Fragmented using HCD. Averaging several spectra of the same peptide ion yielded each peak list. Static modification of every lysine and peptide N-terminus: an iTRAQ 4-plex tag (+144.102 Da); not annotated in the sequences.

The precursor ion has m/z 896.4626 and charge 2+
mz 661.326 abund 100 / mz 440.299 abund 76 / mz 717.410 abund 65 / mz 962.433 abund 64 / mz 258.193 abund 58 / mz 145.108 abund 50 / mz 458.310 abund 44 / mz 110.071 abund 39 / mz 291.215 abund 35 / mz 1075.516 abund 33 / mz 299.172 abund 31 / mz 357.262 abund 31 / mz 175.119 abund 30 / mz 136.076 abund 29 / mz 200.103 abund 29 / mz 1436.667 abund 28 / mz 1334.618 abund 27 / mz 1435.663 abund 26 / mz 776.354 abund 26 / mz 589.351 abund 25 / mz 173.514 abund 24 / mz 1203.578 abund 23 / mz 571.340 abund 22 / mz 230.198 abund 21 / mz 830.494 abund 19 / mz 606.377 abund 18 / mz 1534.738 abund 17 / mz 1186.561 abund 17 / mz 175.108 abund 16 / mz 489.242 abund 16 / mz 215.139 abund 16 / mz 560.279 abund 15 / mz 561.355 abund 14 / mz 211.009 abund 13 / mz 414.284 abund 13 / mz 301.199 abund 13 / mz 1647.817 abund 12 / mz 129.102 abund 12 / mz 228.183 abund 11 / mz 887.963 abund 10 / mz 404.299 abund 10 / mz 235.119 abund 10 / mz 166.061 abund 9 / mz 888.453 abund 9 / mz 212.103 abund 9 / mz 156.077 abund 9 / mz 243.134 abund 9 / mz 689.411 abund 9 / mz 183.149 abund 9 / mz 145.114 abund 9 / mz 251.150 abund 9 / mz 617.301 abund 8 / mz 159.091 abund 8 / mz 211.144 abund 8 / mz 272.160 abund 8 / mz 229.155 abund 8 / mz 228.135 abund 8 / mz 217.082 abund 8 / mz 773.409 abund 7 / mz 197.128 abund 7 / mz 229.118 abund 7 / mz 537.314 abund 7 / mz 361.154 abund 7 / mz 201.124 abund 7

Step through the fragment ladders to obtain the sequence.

A precursor at m/z 896.4626 with charge 2+ means a neutral mass of 1790.911 Da.

y ladder from the C-terminus, baseline water + proton = 19.018:
y1 175.119: +156.101 = R
y? 489.242: +314.123 = a gap consistent with Q + W
y? 560.279: +71.037 = A
y? 661.326: +101.047 = T
y? 776.354: +115.028 = D
y? 962.433: +186.079 = W
y? 1075.516: +113.083 = L/I
y? 1203.578: +128.062 = Q
y? 1334.618: +131.040 = M
y? 1435.663: +101.045 = T
y? 1534.738: +99.075 = V
Between the last y ion and the whole peptide (MH+): 257.18 = L/I with the terminal +144.10

With a proton (1.007) as the starting point, the b ladder from the N-terminus reads:
b1 258.193: +257.186 = L/I with the terminal +144.10
b2 357.262: +99.069 = V
b3 458.310: +101.048 = T
b4 589.351: +131.041 = M
b5 717.410: +128.059 = Q
b6 830.494: +113.084 = L/I

Sequence with mass gaps: LVTMQLWDTA[314.123]R. L = Leu or Ile.

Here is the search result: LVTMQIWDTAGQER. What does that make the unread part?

314.123: GQE, 314.123 by calculation
The peptide's calculated mass is 1790.911 Da.

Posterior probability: 0.99
Peak annotations: 145.108 whole tag; 159.091 immonium W; 175.119 y1; 201.124 internal VT; 217.082 internal DT; 230.198 a1; 258.193 b1; 357.262 b2; 361.154 internal TMQ; 440.299 b3-H2O; 458.310 b3; 489.242 y4; 560.279 y5; 561.355 a4; 571.340 b4-H2O; 589.351 b4; 661.326 y6; 689.411 a5; 717.410 b5; 776.354 y7; 830.494 b6; 962.433 y8; 1075.516 y9; 1203.578 y10; 1334.618 y11; 1435.663 y12; 1436.667 y12 13C; 1534.738 y13